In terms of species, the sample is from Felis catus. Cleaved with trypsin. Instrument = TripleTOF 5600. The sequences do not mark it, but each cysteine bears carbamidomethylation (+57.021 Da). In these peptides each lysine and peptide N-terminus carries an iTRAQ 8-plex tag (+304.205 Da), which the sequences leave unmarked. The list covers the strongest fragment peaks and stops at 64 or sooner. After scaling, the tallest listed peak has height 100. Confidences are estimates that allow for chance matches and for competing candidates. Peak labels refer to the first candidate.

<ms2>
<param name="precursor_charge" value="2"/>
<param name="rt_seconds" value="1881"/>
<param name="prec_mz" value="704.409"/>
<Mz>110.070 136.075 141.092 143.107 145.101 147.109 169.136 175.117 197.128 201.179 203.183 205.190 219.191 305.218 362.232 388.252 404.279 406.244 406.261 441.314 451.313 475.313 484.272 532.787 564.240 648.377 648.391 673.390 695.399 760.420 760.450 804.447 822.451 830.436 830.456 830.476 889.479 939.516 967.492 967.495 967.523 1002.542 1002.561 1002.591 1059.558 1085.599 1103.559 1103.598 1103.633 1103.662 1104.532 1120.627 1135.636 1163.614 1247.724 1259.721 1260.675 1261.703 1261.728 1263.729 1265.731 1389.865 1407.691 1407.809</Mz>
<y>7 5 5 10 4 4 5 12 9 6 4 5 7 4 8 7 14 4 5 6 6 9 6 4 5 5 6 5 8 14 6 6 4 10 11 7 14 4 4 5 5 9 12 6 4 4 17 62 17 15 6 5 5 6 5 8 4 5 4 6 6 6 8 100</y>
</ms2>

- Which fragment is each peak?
  175.12 [y1] | 406.26 [b1] | 648.39 [b3] | 673.39 [y6] | 695.40 [precursor-18(2+)] | 760.42 [y7] | 804.45 [b5-18] | 822.45 [b5] | 889.48 [y8] | 1002.56 [y9] | 1103.60 [b8-17] | 1120.63 [b8] | 1407.81 [precursor]

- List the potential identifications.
  TLESSIQGLR
Confidence: very strong

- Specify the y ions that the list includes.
  y1, y6, y7, y8 and y9.

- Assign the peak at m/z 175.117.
  m/z 175.117 = y1; the last residue (R), charge 1+.